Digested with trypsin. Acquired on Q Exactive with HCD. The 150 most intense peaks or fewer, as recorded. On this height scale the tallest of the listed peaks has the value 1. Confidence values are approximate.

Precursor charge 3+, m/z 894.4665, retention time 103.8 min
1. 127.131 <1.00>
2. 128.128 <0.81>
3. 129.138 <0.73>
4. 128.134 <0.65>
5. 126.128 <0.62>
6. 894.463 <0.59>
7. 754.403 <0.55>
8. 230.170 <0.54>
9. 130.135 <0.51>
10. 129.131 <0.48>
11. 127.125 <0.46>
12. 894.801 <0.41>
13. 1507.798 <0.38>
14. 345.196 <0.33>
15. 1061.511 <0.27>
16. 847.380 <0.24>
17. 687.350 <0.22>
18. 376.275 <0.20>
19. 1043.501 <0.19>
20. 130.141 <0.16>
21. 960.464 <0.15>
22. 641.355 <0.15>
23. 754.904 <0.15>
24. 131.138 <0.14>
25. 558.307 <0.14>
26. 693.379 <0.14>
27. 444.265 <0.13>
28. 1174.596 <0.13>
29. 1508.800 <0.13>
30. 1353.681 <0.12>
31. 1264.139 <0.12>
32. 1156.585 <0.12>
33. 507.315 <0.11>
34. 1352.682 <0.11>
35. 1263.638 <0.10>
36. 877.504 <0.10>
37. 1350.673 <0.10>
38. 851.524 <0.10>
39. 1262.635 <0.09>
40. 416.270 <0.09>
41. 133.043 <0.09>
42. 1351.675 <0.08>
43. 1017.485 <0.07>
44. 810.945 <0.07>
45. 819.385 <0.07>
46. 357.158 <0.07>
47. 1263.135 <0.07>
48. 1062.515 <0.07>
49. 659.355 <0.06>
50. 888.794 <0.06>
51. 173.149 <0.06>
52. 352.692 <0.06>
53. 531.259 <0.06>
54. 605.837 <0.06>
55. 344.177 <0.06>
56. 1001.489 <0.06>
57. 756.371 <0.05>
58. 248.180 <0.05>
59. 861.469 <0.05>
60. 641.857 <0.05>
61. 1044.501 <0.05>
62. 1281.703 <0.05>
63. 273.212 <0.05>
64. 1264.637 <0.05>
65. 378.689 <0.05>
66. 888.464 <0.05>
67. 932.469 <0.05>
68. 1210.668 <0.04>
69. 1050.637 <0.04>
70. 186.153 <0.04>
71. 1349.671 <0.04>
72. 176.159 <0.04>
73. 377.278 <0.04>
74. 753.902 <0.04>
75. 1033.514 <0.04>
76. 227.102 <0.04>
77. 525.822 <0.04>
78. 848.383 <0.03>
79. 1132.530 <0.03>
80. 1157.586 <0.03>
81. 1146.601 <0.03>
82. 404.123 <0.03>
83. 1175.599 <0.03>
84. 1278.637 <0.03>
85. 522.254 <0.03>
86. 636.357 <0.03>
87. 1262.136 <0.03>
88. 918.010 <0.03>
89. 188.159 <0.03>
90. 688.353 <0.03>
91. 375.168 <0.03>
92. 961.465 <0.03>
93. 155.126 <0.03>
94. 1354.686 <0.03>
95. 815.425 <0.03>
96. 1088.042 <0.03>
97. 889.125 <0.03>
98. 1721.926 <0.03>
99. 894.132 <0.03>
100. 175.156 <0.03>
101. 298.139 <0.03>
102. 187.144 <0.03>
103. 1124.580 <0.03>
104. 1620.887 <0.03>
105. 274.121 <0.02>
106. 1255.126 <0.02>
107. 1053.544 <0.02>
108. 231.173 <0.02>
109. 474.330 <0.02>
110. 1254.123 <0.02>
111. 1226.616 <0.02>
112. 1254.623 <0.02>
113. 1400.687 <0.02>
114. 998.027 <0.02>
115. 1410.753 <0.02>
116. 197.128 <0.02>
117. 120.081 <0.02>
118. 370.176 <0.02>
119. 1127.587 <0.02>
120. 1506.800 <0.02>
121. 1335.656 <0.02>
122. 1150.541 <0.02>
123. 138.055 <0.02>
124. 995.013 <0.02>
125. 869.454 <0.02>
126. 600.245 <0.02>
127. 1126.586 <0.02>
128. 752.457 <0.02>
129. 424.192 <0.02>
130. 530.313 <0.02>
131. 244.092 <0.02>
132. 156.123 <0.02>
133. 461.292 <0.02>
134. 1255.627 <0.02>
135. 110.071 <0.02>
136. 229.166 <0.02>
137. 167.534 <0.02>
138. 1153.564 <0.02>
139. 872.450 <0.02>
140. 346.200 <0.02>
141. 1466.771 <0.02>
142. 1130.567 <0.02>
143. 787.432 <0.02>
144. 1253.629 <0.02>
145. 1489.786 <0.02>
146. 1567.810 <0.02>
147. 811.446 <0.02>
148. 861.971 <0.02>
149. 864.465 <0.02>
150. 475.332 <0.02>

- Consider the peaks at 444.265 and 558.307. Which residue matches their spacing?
  The gap comes to 114.042. The residue that fits is asparagine (N), residue mass 114.043.

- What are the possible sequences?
  [TMT6plex]-DVNEC[Carbamidomethyl]LTIPEAC[Carbamidomethyl]K[TMT6plex]GEMK[TMT6plex], near certain

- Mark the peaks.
  126.13	tag reporter
127.13	tag reporter
127.13	tag reporter
128.13	tag reporter
128.13	tag reporter
129.13	tag reporter
129.14	tag reporter
130.14	tag reporter
130.14	tag reporter
131.14	tag reporter
133.04	imm(C(cam))
227.10	int. PE
230.17	tag ion
231.17	tag ion isotope
244.09	int. NE
274.12	int. C[Carbamidomethyl]L
298.14	int. PEA
345.20	b1
346.20	b1 isotope
357.16	int. C[Carbamidomethyl]LT-18
375.17	int. C[Carbamidomethyl]LT
376.28	y1
377.28	y1 isotope
404.12	int. NEC[Carbamidomethyl]
416.27	a2
444.27	b2
507.32	y2
525.82	y5^2+
530.31	a3
558.31	b3
605.84	y6^2+
636.36	y3
641.36	y7^2+
641.86	y7^2+ isotope
659.36	a4
687.35	b4
688.35	b4 isotope
693.38	y4
754.40	y9^2+
754.90	y9^2+ isotope
810.95	y10^2+
811.45	y10^2+ isotope
815.43	int. PEAC[Carbamidomethyl]K[TMT6plex]
819.39	a5
847.38	b5
848.38	b5 isotope
861.47	y11^2+
861.97	y11^2+ isotope
872.45	int. PEAC[Carbamidomethyl]K[TMT6plex]G
888.46	prec-18^3+
888.79	prec-18^3+ isotope
889.13	prec-18^3+ 2nd isotope
894.46	prec^3+
894.80	prec^3+ isotope
918.01	y12^2+
932.47	a6
960.46	b6
961.47	b6 isotope
995.01	b13^2+
998.03	y13^2+
1033.51	a7
1043.50	b7-18
1044.50	b7-18 isotope
1050.64	y5
1053.54	y14-18^2+
1061.51	b7
1062.52	b7 isotope
1088.04	b15^2+
1146.60	a8
1153.56	b16^2+
1156.59	b8-18
1157.59	b8-18 isotope
1174.60	b8
1175.60	b8 isotope
1210.67	y6
1253.63	b9-18
1254.62	b9-18 isotope
1255.63	b9-18 2nd isotope
1281.70	y7
1400.69	b10
1410.75	y8
1489.79	y9-18
1507.80	y9
1508.80	y9 isotope
1620.89	y10
1721.93	y11

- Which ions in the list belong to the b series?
  b1, b2, b3, b4, b5, b6, b7, b8, b10, b13, b15 and b16.

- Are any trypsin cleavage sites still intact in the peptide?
  Yes, 1; the enzyme did not cut after K13.